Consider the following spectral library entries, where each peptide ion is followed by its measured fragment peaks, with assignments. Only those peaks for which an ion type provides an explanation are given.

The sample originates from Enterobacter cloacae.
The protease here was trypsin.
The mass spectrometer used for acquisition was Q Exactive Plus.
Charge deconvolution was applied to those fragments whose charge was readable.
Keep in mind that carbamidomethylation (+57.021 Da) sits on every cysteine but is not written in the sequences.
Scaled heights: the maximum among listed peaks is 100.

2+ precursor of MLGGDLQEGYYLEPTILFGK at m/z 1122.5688
```
181.097  4 (PT-H2O internal)
199.108  4 (PT internal)
204.135  17 (y2)
215.140  4 (TI internal)
217.138  19 (a2)
230.078  4 (GGD internal)
242.151  5 (LQ internal)
245.133  12 (b2)
294.182  4 (PTI-H2O internal)
312.193  10 (PTI internal)
343.163  21 (LGGD internal)
351.204  29 (y3)
425.278  7 (PTIL internal)
456.194  9 (b5-H2O)
464.289  34 (y4)
474.203  22 (b5)
559.293  8 (a6)
569.276  4 (b6-H2O)
572.351  5 (PTILF internal)
577.375  9 (y5)
587.289  9 (b6)
715.346  10 (b7)
775.476  100 (y7)
844.388  5 (b8)
886.512  5 (y8-H2O)
904.521  26 (y8)
991.496  5 (y18-H2O²⁺)
1017.605  25 (y9)
1180.666  42 (y10)
1343.729  16 (y11)
1400.751  55 (y12)
1469.669  6 (b13)
1529.794  32 (y13)
1640.835  7 (y14-NH3)
1657.855  13 (y14)
1770.930  4 (y15)
```
Confidence in the match: confident

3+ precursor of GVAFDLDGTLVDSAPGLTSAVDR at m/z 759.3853
```
157.098  6 (b2)
175.119  15 (y1)
191.118  10 (AF-CO internal)
197.129  6 (TL-H2O internal)
215.139  3 (TL internal)
219.113  12 (AF internal)
228.135  8 (b3)
268.166  22 (PGL internal)
290.149  5 (y2)
334.140  3 (AFD internal)
458.250  29 (y9²⁺)
547.285  13 (y5)
603.315  3 (b6)
648.333  24 (y6)
818.439  22 (y8)
858.405  5 (b9-H2O)
876.407  4 (b9)
897.480  6 (y9-H2O)
898.469  4 (y9-NH3)
915.491  100 (y9)
971.487  8 (b10-H2O)
986.528  4 (y10)
989.495  7 (b10)
1073.553  3 (y11)
1188.584  9 (y12)
1272.623  3 (b13-H2O)
1287.655  3 (y13)
```
Confidence in the match: confident

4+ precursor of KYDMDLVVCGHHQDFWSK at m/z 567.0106
```
159.092  18 (imm. W)
216.134  7 (y2-H2O)
234.145  25 (y2)
355.119  4 (CGH internal)
362.103  5 (DMD internal)
407.192  6 (b3)
420.227  10 (y3)
454.186  4 (VCGH internal)
474.220  5 (y7²⁺)
475.188  6 (DMDL internal)
538.235  6 (b4)
636.233  4 (b5-NH3)
653.262  63 (b5)
682.319  10 (y5)
738.351  15 (a6)
748.332  7 (b6-H2O)
766.345  63 (b6)
810.377  14 (y6)
865.418  21 (b7)
947.439  26 (y7)
1084.498  15 (y8)
1141.515  22 (y9)
1283.529  19 (y10-H2O)
1301.551  67 (y10)
1382.605  14 (y11-H2O)
1400.621  100 (y11)
1499.689  24 (y12)
```
Confidence in the match: confident

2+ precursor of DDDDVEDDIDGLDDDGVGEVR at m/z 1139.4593
```
175.119  13 (y1)
187.108  3 (DV-CO internal)
203.066  3 (a2)
215.102  3 (DV internal)
229.119  5 (VE internal)
231.062  16 (b2)
274.188  20 (y2)
328.079  2 (b3-H2O)
330.131  4 (DDV internal)
344.147  5 (DVE internal)
346.089  19 (b3)
360.106  4 (EDD internal)
443.108  10 (b4-H2O)
445.157  4 (DDDV internal)
459.173  8 (DDVE internal)
460.253  33 (y4)
461.116  65 (b4)
532.191  17 (a5)
542.177  4 (b5-H2O)
559.323  3 (y5)
560.185  25 (b5)
616.343  47 (y6)
671.218  4 (b6-H2O)
689.228  12 (b6)
731.371  19 (y7)
804.259  4 (b7)
846.398  26 (y8)
901.273  3 (b8-H2O)
919.285  11 (b8)
961.425  52 (y9)
1032.371  3 (b9)
1074.508  12 (y10)
1131.531  81 (y11)
1228.555  7 (y12-H2O)
1246.558  100 (y12)
1359.649  24 (y13)
1474.675  28 (y14)
1589.697  43 (y15)
1700.717  14 (y16-H2O)
1718.741  54 (y16)
```
Confidence in the match: confident